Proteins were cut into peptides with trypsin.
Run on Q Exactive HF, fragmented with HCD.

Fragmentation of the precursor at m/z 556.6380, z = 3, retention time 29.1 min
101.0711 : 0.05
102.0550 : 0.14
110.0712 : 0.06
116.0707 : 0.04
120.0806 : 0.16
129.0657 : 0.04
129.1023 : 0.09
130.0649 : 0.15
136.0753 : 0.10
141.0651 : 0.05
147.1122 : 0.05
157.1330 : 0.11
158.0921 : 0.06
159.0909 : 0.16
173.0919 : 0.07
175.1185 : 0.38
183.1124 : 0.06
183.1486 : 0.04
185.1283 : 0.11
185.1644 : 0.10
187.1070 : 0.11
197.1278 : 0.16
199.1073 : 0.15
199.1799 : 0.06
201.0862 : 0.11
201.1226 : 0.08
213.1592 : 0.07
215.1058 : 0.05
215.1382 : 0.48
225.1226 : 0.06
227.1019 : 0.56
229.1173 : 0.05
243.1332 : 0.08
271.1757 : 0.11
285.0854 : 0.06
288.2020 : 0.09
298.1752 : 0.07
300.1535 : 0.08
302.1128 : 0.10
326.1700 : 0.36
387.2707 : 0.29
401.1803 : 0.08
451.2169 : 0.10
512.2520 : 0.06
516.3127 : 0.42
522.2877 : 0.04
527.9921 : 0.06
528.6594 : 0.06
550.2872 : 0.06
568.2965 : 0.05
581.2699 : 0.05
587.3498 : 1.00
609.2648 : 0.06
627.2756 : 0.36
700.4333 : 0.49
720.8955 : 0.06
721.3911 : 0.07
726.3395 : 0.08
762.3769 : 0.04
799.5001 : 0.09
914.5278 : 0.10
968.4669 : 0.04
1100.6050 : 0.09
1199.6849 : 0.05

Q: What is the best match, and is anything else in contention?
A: ELPEVWDVLAEVIR
Probability correct: 99%

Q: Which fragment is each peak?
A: 102.0550 -> a1+, 157.1330 -> int LA-CO, 158.0921 -> y1-NH3+, 159.0909 -> W immonium, 173.0919 -> int AE-CO, 175.1185 -> y1+, 185.1283 -> int LA, 185.1644 -> int VL-CO, 199.1073 -> int PE-CO, 201.0862 -> int AE, 201.1226 -> int EV-CO, 213.1592 -> int VL, 215.1382 -> a2+, 225.1226 -> b2-H2O+, 227.1019 -> int PE, 229.1173 -> int EV, 243.1332 -> b2+, 271.1757 -> y2-NH3+, 288.2020 -> y2+, 300.1535 -> int AEV, 302.1128 -> int WD, 326.1700 -> int PEV, 387.2707 -> y3+, 401.1803 -> int VWD, 451.2169 -> b4-H2O+, 512.2520 -> int PEVW, 516.3127 -> y4+, 550.2872 -> b5-H2O+, 568.2965 -> b5+, 587.3498 -> y5+, 627.2756 -> int PEVWD, 700.4333 -> y6+, 726.3395 -> int PEVWDV, 799.5001 -> y7+, 914.5278 -> y8+, 968.4669 -> b8+, 1100.6050 -> y9+, 1199.6849 -> y10+

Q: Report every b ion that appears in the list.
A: b2, b5 and b8.

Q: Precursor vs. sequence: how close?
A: Taking 556.6383 as the calculated m/z, the error equals -0.5 ppm.

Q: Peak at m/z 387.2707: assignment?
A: The ion y3+ gives the peak at m/z 387.2707; it corresponds to the last 3 residues (VIR), charge 1+.

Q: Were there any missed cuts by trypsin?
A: There are none.